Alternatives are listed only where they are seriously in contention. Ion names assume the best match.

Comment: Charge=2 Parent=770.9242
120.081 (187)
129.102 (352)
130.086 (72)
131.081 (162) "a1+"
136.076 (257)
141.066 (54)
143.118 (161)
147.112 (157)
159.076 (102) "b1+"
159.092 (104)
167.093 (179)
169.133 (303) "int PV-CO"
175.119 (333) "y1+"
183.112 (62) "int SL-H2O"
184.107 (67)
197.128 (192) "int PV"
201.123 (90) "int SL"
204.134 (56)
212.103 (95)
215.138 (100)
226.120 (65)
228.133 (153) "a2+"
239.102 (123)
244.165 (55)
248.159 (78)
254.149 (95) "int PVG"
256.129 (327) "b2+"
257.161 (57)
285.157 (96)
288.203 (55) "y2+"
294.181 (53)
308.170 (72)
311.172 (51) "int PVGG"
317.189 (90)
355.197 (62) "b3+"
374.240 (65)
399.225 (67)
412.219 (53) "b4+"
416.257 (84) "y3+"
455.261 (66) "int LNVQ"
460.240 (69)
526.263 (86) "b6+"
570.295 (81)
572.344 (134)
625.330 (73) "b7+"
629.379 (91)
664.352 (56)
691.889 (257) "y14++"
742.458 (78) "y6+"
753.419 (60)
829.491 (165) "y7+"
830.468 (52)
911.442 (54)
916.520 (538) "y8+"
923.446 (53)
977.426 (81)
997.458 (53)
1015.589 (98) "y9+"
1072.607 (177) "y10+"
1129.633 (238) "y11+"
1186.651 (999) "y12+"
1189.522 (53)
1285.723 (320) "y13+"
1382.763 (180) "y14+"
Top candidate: [Carbamidomethyl]-TPVGGGVSSLNVQLR (75%) / another sequence or form (25%)
Precursor neutral mass: 1539.834 Da

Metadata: The specimen is from Arabidopsis thaliana. Recorded for this sample: material: anthers; time: flower stage 12-15; extract: immunoprecipitate. The protease used was trypsin. Which instrument and fragmentation? LTQ and HCD.